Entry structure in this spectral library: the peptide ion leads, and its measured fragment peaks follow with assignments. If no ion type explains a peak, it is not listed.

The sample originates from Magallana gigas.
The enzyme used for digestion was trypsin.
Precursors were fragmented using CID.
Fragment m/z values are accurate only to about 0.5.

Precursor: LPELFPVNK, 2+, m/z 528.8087
* 183.22 | 3 "a2"
* 211.22 | 4 "b2"
* 244.23 | 2 "y2-17"
* 261.31 | 3 "y2"
* 340.35 | 7 "b3"
* 453.33 | 6 "b4"
* 457.42 | 21 "y4"
* 458.41 | 3 "y4+i"
* 472.47 | 100 "y8^2"
* 520.10 | 17 "parent-18^2"
* 572.40 | 3 "a5"
* 600.43 | 7 "b5"
* 601.41 | 2 "b5+i"
* 604.43 | 19 "y5"
* 605.45 | 3 "y5+i"
* 717.50 | 15 "y6"
* 718.50 | 5 "y6+i"
* 796.51 | 3 "b7"
* 846.55 | 16 "y7"
* 847.52 | 4 "y7+i"
* 943.57 | 4 "y8"
P(correct): 0.99

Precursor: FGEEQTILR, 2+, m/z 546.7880
* 175.16 | 7 "y1"
* 205.12 | 9 "b2"
* 288.35 | 24 "y2"
* 334.25 | 11 "b3"
* 383.32 | 3 "y3-18"
* 401.41 | 16 "y3"
* 402.36 | 3 "y3+i"
* 463.29 | 13 "b4"
* 464.43 | 5 "b4+i"
* 502.42 | 34 "y4"
* 503.42 | 8 "y4+i"
* 537.99 | 100 "parent-18^2"
* 591.30 | 9 "b5"
* 630.46 | 31 "y5"
* 631.50 | 10 "y5+i"
* 692.41 | 5 "b6"
* 741.49 | 3 "y6-18"
* 759.51 | 30 "y6"
* 760.49 | 10 "y6+i"
* 787.46 | 8 "b7-18"
* 805.47 | 5 "b7"
* 888.53 | 13 "y7"
* 889.51 | 5 "y7+i"
* 900.50 | 5 "b8-18"
* 918.53 | 7 "b8"
* 945.54 | 13 "y8"
* 946.54 | 7 "y8+i"
P(correct): 0.99

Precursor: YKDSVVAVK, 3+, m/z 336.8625
* 147.13 | 3 "y1"
* 208.72 | 53 "y4^2"
* 246.26 | 9 "y2"
* 274.35 | 23 "b2-18"
* 288.34 | 30 "b5-18^2"
* 292.34 | 4 "b2"
* 297.29 | 76 "b5^2"
* 317.31 | 70 "y3"
* 346.90 | 18 "b6^2"
* 416.34 | 100 "y4"
* 417.35 | 14 "y4+i"
* 593.28 | 38 "b5"
* 594.33 | 7 "b5+i"
P(correct): 0.99

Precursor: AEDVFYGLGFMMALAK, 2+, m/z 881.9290
* 316.26 | 8 "b3"
* 387.24 | 8 "a4"
* 402.34 | 8 "y4"
* 415.16 | 7 "b4"
* 533.27 | 8 "y5"
* 562.28 | 10 "b5"
* 664.42 | 15 "y6"
* 665.36 | 8 "y6+i"
* 697.39 | 5 "a6"
* 707.37 | 6 "b6-18"
* 725.28 | 26 "b6"
* 726.43 | 11 "b6+i"
* 811.48 | 28 "y7"
* 812.58 | 14 "y7+i"
* 868.50 | 100 "y8"
* 869.54 | 45 "y8+i"
* 873.24 | 35 "parent-18^2"
* 895.34 | 13 "b8"
* 896.42 | 6 "b8+i"
* 934.49 | 7 "b9-18"
* 952.42 | 19 "b9"
* 953.46 | 5 "b9+i"
* 981.53 | 19 "y9"
* 982.59 | 10 "y9+i"
* 1038.54 | 79 "y10"
* 1039.61 | 41 "y10+i"
* 1099.56 | 14 "b10"
* 1100.60 | 8 "b10+i"
* 1201.66 | 42 "y11"
* 1202.65 | 25 "y11+i"
* 1230.60 | 7 "b11"
* 1348.75 | 25 "y12"
* 1349.74 | 17 "y12+i"
* 1432.62 | 9 "b13"
P(correct): 0.99